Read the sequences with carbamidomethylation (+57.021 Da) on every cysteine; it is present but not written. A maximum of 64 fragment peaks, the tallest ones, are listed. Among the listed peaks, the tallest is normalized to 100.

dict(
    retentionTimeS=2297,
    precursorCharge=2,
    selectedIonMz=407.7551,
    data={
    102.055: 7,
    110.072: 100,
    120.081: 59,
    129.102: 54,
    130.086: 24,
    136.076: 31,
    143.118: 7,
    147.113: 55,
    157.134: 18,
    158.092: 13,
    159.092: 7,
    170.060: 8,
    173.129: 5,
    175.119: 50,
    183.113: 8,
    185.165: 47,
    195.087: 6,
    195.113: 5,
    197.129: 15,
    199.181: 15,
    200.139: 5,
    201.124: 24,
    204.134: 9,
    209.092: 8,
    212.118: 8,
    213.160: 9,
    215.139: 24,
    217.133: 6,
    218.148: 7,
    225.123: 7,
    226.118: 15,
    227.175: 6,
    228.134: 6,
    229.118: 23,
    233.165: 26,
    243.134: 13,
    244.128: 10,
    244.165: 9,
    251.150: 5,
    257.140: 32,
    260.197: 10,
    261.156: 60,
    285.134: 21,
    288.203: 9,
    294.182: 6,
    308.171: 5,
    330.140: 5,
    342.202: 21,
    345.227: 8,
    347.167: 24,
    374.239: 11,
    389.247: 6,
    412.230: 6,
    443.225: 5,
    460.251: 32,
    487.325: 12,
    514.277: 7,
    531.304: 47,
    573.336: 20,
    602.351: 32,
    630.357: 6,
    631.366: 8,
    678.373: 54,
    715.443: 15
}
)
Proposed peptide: VLEVINK
ID confidence: about even, 50%
Alternative assignments: VIEVINK - about even, 50%
The I/L forms fit the peaks equally well.
Peaks accounted for for the first candidate: 147.113 y1 +K; 261.156 y2 +N; 374.239 y3 +I; 602.351 y5 +EV; 213.160 b2 +VL; 342.202 b3 +E; 129.102 y1-18; 130.086 y1-17; 244.128 y2-17; 185.165 a2; 102.055 immonium E

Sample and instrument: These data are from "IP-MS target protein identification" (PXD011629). Recorded for this sample: material: SDS-PAGE gel band of immunoprecipitate; treatment: immunoprecipitation with monoclonal antibody; extract: antibody pull-down, in-gel digest. Proteins were proteolysed with trypsin. Peptide fragmentation: HCD.